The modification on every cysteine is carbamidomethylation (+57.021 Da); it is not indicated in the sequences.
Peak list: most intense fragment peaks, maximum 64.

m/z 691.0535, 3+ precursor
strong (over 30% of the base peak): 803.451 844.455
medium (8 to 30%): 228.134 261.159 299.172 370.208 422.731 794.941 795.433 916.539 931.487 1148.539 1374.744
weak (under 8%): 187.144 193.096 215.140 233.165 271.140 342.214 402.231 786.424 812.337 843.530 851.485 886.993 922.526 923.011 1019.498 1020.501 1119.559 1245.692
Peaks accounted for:
| m/z | ion |
|---|---|
| 803.451 | y7 |
| 402.231 | y7++ |
| 916.539 | y8 +L |
| 1245.692 | y11 +DTL |
| 1374.744 | y12 +E |
| 794.941 | y14++ +TI |
| 851.485 | y15++ +L |
| 886.993 | y16++ +A |
| 922.526 | y17++ +A |
| 228.134 | b3 +AGV |
| 299.172 | b4 +A |
| 370.208 | b5 +A |
| 786.424 | y7-NH3 |
| 342.214 | a5 |
| 187.144 | internal LT-CO |
| 215.140 | internal LT |
Peptide call: AGVAALTIEDTLLPAQFGRK
Est. probability: 0.90
Modified residues: none
Calculated mass: 2070.1473 Da
Precursor mass error: -4.2 ppm
Backbone bonds with an ion: 8 of 19
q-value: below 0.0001
From protein: Oxaloacetate decarboxylase (PP_1389, Q88N27)
Order taken from the database: A1-V3, T7-I8, D10-L12, P14-K20
Probably mixed in: FTNACAFLGCSPAELTWK/3 at m/z 691.66, with b7 812.337, y7 844.455, y8 931.487, y10 1148.539

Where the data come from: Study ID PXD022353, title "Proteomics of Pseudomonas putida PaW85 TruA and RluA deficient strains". The origin of the sample is Pseudomonas putida KT2440. Sample conditions: strain: PaW85 (KT2440 isogenic); material: whole cells; genotype: rluA deletion; medium: M9 glucose + casamino acids; time: mid-log phase. The digest was prepared with trypsin. The data come from LTQ Orbitrap XL.